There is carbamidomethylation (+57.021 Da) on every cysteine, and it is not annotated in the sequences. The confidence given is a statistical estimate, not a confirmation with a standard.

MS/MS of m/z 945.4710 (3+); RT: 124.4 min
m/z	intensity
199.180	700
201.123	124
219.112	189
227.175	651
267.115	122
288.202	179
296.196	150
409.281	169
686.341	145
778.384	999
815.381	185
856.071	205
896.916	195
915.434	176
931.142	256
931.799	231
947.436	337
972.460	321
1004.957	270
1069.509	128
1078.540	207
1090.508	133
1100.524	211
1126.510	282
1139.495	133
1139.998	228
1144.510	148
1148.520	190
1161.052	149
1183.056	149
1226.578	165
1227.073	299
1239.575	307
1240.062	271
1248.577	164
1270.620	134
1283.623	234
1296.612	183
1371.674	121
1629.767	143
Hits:
* [+43.0058]-LILSLDKDTYEETGLQGHPSQFSGR: 98%
Chemical formula: C123H192N34O43
Theoretical neutral mass: 2833.3883 Da
Precursor error: +1.0 ppm
Intensity explained: 43%
Protein match: Ribonuclease P protein subunit p40 (RPP40, O75818)
Taxon: Homo sapiens
Measured neutral mass: 2833.391 Da
Matched peaks: y7 (778.384); y17++ (947.436); y9 (972.460); y22++ isotope (1227.073); y20++ (1126.510); y18++ (1004.957); y10 (1100.524); y16++ (896.916); y15++ (815.381); y8 (915.434); y22++ (1226.578); y21++ (1183.056); y13++ (686.341); y15 (1629.767); y12 (1270.620); y13 (1371.674)

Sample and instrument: Sample source (organism): Homo sapiens. The sample: strain: LoVo. Proteolysis was carried out with trypsin. Fragmentation by HCD.